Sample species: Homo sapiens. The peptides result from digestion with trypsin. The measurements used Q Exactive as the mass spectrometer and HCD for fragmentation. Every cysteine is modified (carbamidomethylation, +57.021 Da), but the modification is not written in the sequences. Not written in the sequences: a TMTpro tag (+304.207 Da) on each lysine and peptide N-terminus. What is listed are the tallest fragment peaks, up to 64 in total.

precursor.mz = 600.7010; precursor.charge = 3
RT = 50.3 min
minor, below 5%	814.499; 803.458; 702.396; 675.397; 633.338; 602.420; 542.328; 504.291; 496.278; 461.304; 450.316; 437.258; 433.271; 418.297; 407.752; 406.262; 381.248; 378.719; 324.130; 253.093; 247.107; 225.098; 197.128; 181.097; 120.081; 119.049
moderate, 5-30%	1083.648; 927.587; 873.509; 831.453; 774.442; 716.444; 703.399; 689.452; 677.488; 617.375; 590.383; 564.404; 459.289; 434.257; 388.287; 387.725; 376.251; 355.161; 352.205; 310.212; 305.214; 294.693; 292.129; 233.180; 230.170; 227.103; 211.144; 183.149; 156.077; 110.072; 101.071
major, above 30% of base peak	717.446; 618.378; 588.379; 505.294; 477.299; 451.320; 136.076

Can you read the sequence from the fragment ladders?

Precursor record: m/z 600.7010 | charge 3+ | neutral mass 1799.081 Da.

Start at 19.018 (water plus a proton) and follow the y series from the C-terminus:
y1 451.320: +432.302 = K(+304.21)
y2 588.379: +137.059 = H
y3 703.399: +115.020 = D
y4 774.442: +71.043 = A
y5 873.509: +99.067 = V
y7 1083.648: +210.139 = a gap that could be L/I + P
MH+ minus the last y ion: 716.44 = a gap of unknown composition

b-ion ladder, read starting at the N-terminus, from a single proton (1.007):
b1 434.257: +433.250 = E with the terminal +304.21
b2 505.294: +71.037 = A
b3 618.378: +113.084 = L/I
b4 717.446: +99.068 = V
b5 814.499: +97.053 = P
b6 927.587: +113.088 = L/I

The peptide comes out as EALVPLVADHK, calculated mass 1799.080 Da. The ladders do not distinguish L from I.

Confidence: high
Ion assignments: 618.378 -> b3, 717.446 -> b4, 451.320 -> y1, 505.294 -> b2, 477.299 -> a2, 588.379 -> y2, 110.072 -> immonium H, 211.144 -> PL internal, 183.149 -> PL-CO internal, 703.399 -> y3, 434.257 -> b1, 305.214 -> tag ion, 294.693 -> y2++, 774.442 -> y4, 590.383 -> a3, 1083.648 -> y7, 310.212 -> LVP internal, 927.587 -> b6, 873.509 -> y5, 689.452 -> a4, 352.205 -> y3++, 387.725 -> y4++, 253.093 -> DH internal, 496.278 -> PLVAD internal, 437.258 -> y5++, 225.098 -> DH-CO internal, 406.262 -> a1, 542.328 -> y7++, 197.128 -> VP internal, 381.248 -> ALVP internal, 633.338 -> PLVADH internal, 378.719 -> y4-H2O++, 814.499 -> b5, 675.397 -> b10++, 324.130 -> ADH internal